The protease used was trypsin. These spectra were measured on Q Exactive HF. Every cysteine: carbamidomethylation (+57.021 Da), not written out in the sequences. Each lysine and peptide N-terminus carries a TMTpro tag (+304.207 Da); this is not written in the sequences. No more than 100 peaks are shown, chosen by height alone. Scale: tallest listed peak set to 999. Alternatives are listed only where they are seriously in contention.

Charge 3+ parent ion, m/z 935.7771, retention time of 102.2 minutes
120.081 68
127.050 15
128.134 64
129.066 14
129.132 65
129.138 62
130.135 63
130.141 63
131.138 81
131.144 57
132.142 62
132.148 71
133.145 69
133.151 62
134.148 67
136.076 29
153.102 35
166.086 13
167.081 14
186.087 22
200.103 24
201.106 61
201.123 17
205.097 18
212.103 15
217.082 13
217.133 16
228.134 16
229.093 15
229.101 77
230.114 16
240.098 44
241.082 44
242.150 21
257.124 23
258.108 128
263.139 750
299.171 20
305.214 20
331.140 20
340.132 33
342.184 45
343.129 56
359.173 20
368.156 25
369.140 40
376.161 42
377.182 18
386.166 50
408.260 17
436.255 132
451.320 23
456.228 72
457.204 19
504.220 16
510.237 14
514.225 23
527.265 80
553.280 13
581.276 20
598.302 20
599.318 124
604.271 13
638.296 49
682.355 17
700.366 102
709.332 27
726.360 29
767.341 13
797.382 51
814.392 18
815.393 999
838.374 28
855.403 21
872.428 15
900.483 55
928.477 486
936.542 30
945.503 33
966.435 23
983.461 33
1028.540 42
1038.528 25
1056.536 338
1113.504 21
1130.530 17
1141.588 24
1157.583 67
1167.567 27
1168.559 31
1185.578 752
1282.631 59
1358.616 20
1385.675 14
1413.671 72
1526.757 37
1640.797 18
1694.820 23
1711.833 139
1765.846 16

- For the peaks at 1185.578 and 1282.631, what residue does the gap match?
  The gap amounts to 97.053; the matching residue is proline (P) at residue mass 97.053.

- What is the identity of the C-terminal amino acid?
  Phenylalanine, symbol F.

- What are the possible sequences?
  {"MYTDIQEPMLNAAQEQFGGNPF": "firm, 99%"}

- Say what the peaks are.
  120.081 F immonium; 128.134 reporter; 129.132 reporter; 129.138 reporter; 130.135 reporter; 130.141 reporter; 131.138 reporter; 131.144 reporter; 132.142 reporter; 132.148 reporter; 133.145 reporter; 133.151 reporter; 134.148 reporter; 136.076 Y immonium; 166.086 y1; 186.087 int NA; 200.103 int AQ; 201.106 int PM-28; 205.097 int FG; 212.103 int NP; 217.082 int TD; 228.134 int LN; 229.093 int GGN; 229.101 int PM; 230.114 int QE-28; 240.098 int QE-18; 242.150 int IQ; 257.124 int NAA; 258.108 int QE; 263.139 y2; 299.171 int LNA; 305.214 cleaved tag; 342.184 int PML; 359.173 y3-18; 368.156 int QEQ-18; 376.161 int FGGN; 377.182 y3; 386.166 int QEQ; 408.260 a1; 436.255 b1; 456.228 int PMLN; 457.204 int AQEQ; 527.265 int PMLNA; 598.302 int PMLNAA; 599.318 b2; 638.296 y6; 682.355 b3-18; 700.366 b3; 797.382 b4-18; 815.393 b4; 900.483 a5; 928.477 b5; 1028.540 a6; 1038.528 b6-18; 1056.536 b6; 1157.583 a7; 1167.567 b7-18; 1168.559 b7-17; 1185.578 b7; 1282.631 b8; 1385.675 a9; 1413.671 b9; 1526.757 b10; 1640.797 b11; 1694.820 b12-17; 1711.833 b12; 1765.846 b13-17

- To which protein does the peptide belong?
  Ubiquilin-1 (Ubqln1, Q9JJP9), residues 266 to 287; the same sequence is also encoded elsewhere (other genes: 1).